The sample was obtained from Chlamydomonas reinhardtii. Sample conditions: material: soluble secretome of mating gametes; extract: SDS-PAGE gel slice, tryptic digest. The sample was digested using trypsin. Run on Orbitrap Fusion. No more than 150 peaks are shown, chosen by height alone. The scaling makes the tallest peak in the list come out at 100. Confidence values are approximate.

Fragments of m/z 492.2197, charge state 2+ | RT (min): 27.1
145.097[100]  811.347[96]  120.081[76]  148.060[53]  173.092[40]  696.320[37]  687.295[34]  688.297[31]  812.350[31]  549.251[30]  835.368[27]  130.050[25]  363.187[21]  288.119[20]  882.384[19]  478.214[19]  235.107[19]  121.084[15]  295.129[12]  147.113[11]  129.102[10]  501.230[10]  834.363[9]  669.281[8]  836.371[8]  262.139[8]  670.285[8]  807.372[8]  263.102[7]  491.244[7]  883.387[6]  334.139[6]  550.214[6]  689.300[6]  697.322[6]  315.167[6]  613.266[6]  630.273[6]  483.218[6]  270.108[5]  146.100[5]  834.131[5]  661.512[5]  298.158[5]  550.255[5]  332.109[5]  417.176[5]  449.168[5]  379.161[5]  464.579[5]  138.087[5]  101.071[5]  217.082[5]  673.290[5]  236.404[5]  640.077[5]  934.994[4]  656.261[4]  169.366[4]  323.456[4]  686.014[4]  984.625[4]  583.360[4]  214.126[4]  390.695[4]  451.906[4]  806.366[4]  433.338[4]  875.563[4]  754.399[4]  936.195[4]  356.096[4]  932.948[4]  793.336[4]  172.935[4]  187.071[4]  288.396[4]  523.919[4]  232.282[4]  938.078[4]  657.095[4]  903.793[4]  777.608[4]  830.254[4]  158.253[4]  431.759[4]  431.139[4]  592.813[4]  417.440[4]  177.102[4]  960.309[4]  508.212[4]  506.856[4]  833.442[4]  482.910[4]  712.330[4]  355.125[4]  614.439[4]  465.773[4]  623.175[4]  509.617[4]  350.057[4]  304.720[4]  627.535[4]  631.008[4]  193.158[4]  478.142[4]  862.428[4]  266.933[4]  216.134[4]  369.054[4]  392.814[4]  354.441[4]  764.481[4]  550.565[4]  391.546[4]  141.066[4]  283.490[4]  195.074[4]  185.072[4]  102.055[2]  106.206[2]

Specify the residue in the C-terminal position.
K (lysine).

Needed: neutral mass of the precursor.
982.425 Da [(m/z − 1.00728) × 2].

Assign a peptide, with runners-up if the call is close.
1. TADFADTDK: confident, 99%

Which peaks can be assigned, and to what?
y1 at 147.113, y2 at 262.139, y3 at 363.187, y4 at 478.214, y5 at 549.251, y6 at 696.320, y7 at 811.347, y8 at 882.384, b2 at 173.092, b3 at 288.119, y1-H2O at 129.102, y7-H2O at 793.336, b3-H2O at 270.108, b4-H2O at 417.176, a2 at 145.097, precursor-H2O++ at 483.218, int(AD) at 187.071, int(DT) at 217.082, int(DF-CO) at 235.107, int(DF) at 263.102, int(DTD) at 332.109, int(ADF) at 334.139, int(DFAD) at 449.168, immonium F at 120.081, immonium F M+1 at 121.084, a2 M+1 at 146.100, y5 M+1 at 550.255, y6 M+1 at 697.322, y7 M+1 at 812.350, y8 M+1 at 883.387
Probable second peptide in the scan: KADGEEGFE [z=2] - y1 at 148.060, y2 at 295.129, b3 at 315.167, b5 at 501.230, b6 at 630.273, b7 at 687.295, b8 at 834.363